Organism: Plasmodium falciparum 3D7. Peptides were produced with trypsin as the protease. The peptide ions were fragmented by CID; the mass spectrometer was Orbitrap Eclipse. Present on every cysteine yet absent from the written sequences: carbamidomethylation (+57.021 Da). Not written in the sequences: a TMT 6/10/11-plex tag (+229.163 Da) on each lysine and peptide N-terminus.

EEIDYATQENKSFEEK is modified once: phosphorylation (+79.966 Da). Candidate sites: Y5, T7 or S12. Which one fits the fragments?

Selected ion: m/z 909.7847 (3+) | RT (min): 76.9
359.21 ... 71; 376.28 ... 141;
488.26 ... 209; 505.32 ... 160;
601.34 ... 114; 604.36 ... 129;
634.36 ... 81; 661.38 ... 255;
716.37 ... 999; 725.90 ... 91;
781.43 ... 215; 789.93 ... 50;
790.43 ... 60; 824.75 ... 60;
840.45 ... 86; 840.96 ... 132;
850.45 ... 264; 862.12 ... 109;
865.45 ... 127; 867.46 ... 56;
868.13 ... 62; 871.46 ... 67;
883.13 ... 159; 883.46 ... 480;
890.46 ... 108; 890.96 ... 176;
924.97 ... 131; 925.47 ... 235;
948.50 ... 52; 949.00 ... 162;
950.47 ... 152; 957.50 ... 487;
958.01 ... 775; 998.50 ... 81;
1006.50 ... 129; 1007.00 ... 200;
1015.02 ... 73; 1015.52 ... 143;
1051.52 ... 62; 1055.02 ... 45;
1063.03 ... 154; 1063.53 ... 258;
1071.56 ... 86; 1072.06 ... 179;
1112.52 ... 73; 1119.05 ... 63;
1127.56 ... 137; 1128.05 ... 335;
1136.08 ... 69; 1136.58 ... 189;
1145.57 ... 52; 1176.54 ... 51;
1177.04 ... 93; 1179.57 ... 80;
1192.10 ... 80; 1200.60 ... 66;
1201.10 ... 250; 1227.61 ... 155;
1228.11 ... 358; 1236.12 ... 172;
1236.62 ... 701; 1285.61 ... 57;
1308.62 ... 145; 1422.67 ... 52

Putting the modification on S12 matches b11++ at 890.46, b8+ at 1179.57 and b9+ at 1308.62; putting it on T7 does not. b11++ at 890.46, b6+ at 950.47 and b9+ at 1308.62 can be explained by S12 but not by Y5. The peptide is EEIDYATQENKS[Phospho]FEEK, with the modification on S12.

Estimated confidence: high
Peak identities:
ion	m/z
b1+	359.21
y1+	376.28
b2+	488.26
y2+	505.32
b3+	601.34
y6-H3PO4++	604.36
y3+	634.36
y7-H3PO4++	661.38
b4+	716.37
y8-H3PO4++	725.90
y4+	781.43
y9-H3PO4++	789.93
y9-H3PO4++ iso1	790.43
y10-H3PO4++	840.45
y10-H3PO4++ iso1	840.96
y5-H3PO4+	850.45
b11++	890.46
b11++ iso1	890.96
b6+	950.47
y12-H3PO4++	957.50
y12-H3PO4++ iso1	958.01
b13-H3PO4++	998.50
y12++	1006.50
y12++ iso1	1007.00
y13-H3PO4++	1015.02
y13-H3PO4++ iso1	1015.52
b7+	1051.52
b14-H3PO4++	1063.03
b14-H3PO4++ iso1	1063.53
y14-H3PO4++	1071.56
y14-H3PO4++ iso1	1072.06
y15-H3PO4++	1136.08
b15++	1176.54
b15++ iso1	1177.04
b8+	1179.57
b9+	1308.62
b10+	1422.67